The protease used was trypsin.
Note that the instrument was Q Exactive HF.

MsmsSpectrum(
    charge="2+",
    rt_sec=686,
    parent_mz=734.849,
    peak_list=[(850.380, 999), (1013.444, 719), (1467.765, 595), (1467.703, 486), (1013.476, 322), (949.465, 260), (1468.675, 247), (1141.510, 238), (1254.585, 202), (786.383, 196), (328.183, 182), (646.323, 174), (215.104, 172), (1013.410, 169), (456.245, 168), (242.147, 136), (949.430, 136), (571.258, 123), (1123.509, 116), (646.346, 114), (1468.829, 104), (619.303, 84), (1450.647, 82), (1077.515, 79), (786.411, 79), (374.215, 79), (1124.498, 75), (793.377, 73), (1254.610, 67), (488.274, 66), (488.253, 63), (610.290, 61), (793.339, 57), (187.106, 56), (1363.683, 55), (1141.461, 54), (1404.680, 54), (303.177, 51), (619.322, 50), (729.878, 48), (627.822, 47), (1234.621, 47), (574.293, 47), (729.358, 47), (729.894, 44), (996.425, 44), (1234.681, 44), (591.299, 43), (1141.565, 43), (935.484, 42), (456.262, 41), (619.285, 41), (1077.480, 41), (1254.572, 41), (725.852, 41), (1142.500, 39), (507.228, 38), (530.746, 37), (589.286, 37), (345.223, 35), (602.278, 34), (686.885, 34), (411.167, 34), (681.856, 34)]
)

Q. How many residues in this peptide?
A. 13 residues.

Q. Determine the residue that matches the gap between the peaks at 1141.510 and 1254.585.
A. The separation is 113.075, consistent with leucine or isoleucine (L/I) at residue mass 113.084.

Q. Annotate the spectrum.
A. 303.177 y2, 374.215 y3, 488.253 y4, 646.323 y6, 793.377 y7, 850.380 y8, 1013.444 y9, 507.228 y9++, 1141.510 y10, 571.258 y10++, 1254.585 y11, 215.104 b2, 328.183 b3, 456.245 b4, 619.303 b5, 729.358 y7-CH4SO, 786.383 y8-CH4SO, 996.425 y9-NH3, 1123.509 y10-H2O, 1124.498 y10-NH3, 619.285 y11-NH3++, 602.278 b5-NH3, 1077.480 b10-H2O, 187.106 a2, 725.852 p-H2O++, 1468.675 p, 242.147 LQ internal

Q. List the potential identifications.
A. DVLQYGM[+15.9949]GTNAQR (99%)